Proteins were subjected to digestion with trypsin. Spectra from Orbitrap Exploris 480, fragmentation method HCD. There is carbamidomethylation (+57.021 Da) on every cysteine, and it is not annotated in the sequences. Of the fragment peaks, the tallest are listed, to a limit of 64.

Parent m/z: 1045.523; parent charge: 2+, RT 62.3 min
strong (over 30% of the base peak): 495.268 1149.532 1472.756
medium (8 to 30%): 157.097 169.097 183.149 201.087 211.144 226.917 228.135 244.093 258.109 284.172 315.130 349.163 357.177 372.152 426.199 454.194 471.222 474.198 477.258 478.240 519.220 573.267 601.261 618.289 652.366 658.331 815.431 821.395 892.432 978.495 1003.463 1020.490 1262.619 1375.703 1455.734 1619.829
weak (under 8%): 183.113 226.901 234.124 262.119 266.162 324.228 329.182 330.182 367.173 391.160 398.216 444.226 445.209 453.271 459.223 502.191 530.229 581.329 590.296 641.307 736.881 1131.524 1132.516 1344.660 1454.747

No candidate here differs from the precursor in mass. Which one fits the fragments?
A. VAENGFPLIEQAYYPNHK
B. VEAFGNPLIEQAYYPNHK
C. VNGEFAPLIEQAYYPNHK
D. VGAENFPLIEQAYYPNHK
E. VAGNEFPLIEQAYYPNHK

Answer: D (VGAENFPLIEQAYYPNHK). Matched b and y ions: 15 for A, 13 for B, 13 for C, 18 for D and 16 for E.

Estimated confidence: 0.99
Assignments:
157.10: b2
183.15: internal PL-CO
201.09: internal AE
211.14: internal PL
228.14: b3
234.12: internal NF-CO
244.09: internal EN
258.11: internal EQ
262.12: internal NF
266.16: y2-H2O
284.17: y2
315.13: internal AEN
324.23: internal PLI
329.18: a4
349.16: internal PNH
357.18: b4
372.15: internal GAEN
391.16: internal ENF
398.22: y3
453.27: internal PLIE
454.19: b5-NH3
471.22: b5
477.26: y4-H2O
478.24: y4-NH3
495.27: y4
581.33: internal PLIEQ
590.30: a6
601.26: b6-NH3
618.29: b6
641.31: y5-NH3
652.37: internal PLIEQA
658.33: y5
736.88: y12^2
821.40: y6
892.43: y7
1003.46: y8-NH3
1020.49: y8
1131.52: y9-H2O
1132.52: y9-NH3
1149.53: y9
1262.62: y10
1375.70: y11
1454.75: y12-H2O
1455.73: y12-NH3
1472.76: y12
1619.83: y13